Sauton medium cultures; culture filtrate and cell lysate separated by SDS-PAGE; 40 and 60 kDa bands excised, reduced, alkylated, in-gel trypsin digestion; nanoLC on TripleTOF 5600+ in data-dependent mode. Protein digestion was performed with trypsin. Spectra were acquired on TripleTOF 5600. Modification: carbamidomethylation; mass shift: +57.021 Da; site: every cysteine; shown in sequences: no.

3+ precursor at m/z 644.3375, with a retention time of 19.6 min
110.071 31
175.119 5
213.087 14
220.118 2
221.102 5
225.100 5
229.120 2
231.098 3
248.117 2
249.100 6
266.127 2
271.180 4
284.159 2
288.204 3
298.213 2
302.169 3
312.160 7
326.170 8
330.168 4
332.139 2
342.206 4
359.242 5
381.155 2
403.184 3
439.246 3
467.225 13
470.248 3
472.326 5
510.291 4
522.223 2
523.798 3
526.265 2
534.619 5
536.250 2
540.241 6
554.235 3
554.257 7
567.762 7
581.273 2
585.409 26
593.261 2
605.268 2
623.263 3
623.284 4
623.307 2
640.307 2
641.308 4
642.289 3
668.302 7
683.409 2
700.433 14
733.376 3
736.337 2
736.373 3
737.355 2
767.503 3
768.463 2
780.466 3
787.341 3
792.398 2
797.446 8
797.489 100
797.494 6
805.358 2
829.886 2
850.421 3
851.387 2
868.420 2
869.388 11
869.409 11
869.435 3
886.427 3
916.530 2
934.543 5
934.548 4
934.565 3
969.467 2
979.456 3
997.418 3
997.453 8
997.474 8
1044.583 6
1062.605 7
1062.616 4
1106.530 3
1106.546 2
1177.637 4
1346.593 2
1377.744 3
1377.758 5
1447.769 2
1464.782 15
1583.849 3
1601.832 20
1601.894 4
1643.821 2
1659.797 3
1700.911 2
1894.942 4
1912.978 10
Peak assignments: 175.119 [y1+ +R], 288.204 [y2+ +L], 359.242 [y3+ +A], 472.326 [y4+ +L], 585.409 [y5+ +L], 700.433 [y6+ +D], 797.489 [y7+ +P], 934.548 [y8+ +H], 1062.605 [y9+ +Q], 1177.637 [y10+ +D], 1377.744 [y12+ +SI], 1464.782 [y13+ +S], 1601.832 [y14+ +H], 534.619 [y14+++], 1700.911 [y15+ +V], 231.098 [b2+ +(+42.01)-ST], 330.168 [b3+ +V], 467.225 [b4+ +H], 554.257 [b5+ +S], 869.409 [b8+ +SID], 997.453 [b9+ +Q], 567.762 [b10++ +H], 1346.593 [b12+ +PD], 1643.821 [b15+ +LLA], 271.180 [y2-NH3+], 683.409 [y6-NH3+], 342.206 [y6-NH3++], 780.466 [y7-NH3+], 916.530 [y8-H2O+], 1044.583 [y9-H2O+], 1447.769 [y13-NH3+], 1583.849 [y14-H2O+], 213.087 [b2-H2O+], 312.160 [b3-H2O+], 536.250 [b5-H2O+], 623.284 [b6-H2O+], 736.373 [b7-H2O+], 851.387 [b8-H2O+], 979.456 [b9-H2O+], 302.169 [a3+], 526.265 [a5+], 969.467 [a9+], 225.100 [int(HS)], 229.120 [int(ID)], 266.127 [int(QH)], 298.213 [int(LLA)], 326.170 [int(PDL)], 381.155 [int(DQH)], 403.184 [int(SSID)], 510.291 [int(PDLLA)], 110.071 [immonium H]
Leading candidate: (+42.01)-STVHSSIDQHPDLLALR
ID confidence: high, 99%
Competing matches: none close
Molecular formula: C83H135N25O28 | Mass error: -0.1 ppm | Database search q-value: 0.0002 | Observed mass: 1929.991 Da